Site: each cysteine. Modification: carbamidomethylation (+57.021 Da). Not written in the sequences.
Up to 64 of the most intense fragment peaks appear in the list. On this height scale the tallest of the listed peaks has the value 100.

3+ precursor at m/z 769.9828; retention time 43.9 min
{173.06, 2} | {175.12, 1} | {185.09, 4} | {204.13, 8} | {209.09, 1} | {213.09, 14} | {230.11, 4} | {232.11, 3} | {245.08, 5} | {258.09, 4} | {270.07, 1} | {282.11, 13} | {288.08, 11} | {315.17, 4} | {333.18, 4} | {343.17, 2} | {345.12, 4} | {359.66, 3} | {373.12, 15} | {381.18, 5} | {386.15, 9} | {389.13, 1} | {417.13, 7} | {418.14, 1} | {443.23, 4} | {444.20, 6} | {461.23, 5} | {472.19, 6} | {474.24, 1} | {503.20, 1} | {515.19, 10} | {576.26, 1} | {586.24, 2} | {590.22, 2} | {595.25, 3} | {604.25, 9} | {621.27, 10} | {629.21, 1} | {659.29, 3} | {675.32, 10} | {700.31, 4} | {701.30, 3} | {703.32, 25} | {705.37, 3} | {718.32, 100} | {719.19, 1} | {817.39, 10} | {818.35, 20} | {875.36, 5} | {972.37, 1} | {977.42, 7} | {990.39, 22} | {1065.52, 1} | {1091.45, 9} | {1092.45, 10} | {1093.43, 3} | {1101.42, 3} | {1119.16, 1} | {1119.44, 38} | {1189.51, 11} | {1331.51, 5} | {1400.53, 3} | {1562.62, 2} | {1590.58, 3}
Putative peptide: ARDCTVN[Deamidated]GDEPDCVPCQEGK
Conf.: secure, 99%
PTMs: deamidation on N7
Calculated mass: 2306.9202 Da
Precursor mass error: +2.8 ppm
Bonds covered: 16 of 19
Taxon: Homo sapiens
Residues the ladder does not order: A1-D3, G19-K20
Fragment matches:
718.32  y6
1119.44  b10
703.32  b6
990.39  b9
818.35  b7
373.12  int PDC
213.09  int PD
288.08  int N[Deamidated]GD
1189.51  y10
621.27  y5
817.39  y7
675.32  a6
515.19  int PCQE
1092.45  y9
386.15  int PCQ
1091.45  a10
604.25  b5
204.13  y2
977.42  y8
417.13  int N[Deamidated]GDE
472.19  int PDCV
245.08  int DE
875.36  b8
1331.51  b12
461.23  y4
333.18  y3
700.31  y6-H2O
258.09  int PC
315.17  y3-H2O
443.23  y4-H2O
185.09  int PD-CO
701.30  y6-NH3
359.66  y6++
595.25  y10++
1101.42  b10-H2O
173.06  int N[Deamidated]G
586.24  b5-H2O
343.17  b3
418.14  int CQE
503.20  b4
576.26  a5

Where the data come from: Species of origin: Homo sapiens. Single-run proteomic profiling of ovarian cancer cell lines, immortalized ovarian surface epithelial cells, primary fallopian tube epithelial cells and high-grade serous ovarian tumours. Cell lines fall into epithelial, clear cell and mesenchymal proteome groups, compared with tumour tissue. Sample details: material: cell line; strain: CAOV3. Digested with trypsin. The data were collected using HCD fragmentation.